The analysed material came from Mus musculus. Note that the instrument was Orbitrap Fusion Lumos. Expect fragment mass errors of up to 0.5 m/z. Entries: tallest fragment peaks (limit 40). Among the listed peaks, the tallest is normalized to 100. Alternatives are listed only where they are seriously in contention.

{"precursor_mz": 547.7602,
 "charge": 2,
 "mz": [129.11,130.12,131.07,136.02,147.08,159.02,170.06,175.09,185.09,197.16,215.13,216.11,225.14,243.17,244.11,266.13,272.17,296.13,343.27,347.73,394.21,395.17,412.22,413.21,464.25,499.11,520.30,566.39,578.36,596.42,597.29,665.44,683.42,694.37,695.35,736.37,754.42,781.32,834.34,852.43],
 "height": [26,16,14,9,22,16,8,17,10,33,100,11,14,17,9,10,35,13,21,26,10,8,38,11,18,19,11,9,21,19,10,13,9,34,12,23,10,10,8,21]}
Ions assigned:
  129.11 y1-H2O+
  147.08 y1+
  215.13 a2+
  225.14 b2-H2O+
  243.17 b2+
  296.13 b3-H2O+
  343.27 y3+
  347.73 y6++
  412.22 y4-H3PO4+
  413.21 y4-H3PO4+ iso1
  596.42 y6-H3PO4+
  597.29 y5+
  683.42 y7-H3PO4+
  694.37 y6+
  695.35 y6+ iso1
  754.42 y8-H3PO4+
  781.32 y7+
  834.34 y8-H2O+
  852.43 y8+
Sequences that fit:
  EIASPSS[+79.9663]PVK 0.80
  EIASPS[+79.9663]SPVK 0.15
Protein's organism: Mus musculus